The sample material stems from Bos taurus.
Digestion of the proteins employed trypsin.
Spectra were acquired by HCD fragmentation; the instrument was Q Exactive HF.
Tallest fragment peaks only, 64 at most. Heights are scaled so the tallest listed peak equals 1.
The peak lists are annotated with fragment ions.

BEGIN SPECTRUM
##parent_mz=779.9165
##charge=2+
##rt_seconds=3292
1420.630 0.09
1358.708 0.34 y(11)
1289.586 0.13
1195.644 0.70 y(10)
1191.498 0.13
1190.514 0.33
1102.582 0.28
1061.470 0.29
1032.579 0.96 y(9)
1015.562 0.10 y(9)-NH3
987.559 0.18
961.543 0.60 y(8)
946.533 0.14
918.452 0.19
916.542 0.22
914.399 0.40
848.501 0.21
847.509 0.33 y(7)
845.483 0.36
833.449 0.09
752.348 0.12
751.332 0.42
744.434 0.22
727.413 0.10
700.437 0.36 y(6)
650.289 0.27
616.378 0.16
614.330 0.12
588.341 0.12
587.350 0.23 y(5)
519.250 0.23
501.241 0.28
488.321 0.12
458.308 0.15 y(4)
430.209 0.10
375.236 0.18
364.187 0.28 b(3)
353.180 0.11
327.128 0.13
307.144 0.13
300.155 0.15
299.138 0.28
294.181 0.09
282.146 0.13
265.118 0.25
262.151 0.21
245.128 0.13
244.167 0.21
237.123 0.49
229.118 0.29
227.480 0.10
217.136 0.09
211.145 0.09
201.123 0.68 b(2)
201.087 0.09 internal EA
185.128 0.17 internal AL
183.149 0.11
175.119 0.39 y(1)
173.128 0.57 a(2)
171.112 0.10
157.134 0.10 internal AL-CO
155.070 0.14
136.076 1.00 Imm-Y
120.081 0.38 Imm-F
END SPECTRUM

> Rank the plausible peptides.
- SLYYANFLEALVR [confident, 99%]

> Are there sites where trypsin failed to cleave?
None.

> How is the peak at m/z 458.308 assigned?
m/z 458.308 is labelled y(4), which refers to the last 4 residues (ALVR), charge 1+.

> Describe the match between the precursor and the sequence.
The calculated m/z comes out at 779.9168, for an error of -0.4 ppm.